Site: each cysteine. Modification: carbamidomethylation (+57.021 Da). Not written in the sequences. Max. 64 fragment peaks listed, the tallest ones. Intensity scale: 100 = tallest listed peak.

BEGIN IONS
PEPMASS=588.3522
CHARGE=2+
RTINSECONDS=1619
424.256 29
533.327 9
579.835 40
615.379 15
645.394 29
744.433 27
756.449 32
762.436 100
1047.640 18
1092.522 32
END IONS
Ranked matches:
- KSVVTGAISSVK (90%)
Molecular formula: C51H94N14O17
Theoretical neutral mass: 1174.6921 Da
Intensity explained: 63%
Bond coverage: 3 of 11
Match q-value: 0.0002
Species: Flavobacterium johnsoniae
Stretches of unproven order: K1-V4, T5-A7, S9-K12
Marked peaks: 533.327 is y5; 579.835 is prec-NH3²⁺; 744.433 is y8-H2O; 756.449 is b8; 762.436 is y8

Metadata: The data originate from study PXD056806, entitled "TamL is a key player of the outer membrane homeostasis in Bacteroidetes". Origin (species): Flavobacterium johnsoniae. Conditions of this sample: medium: CYE medium. The digestion used trypsin. Which instrument? timsTOF Pro.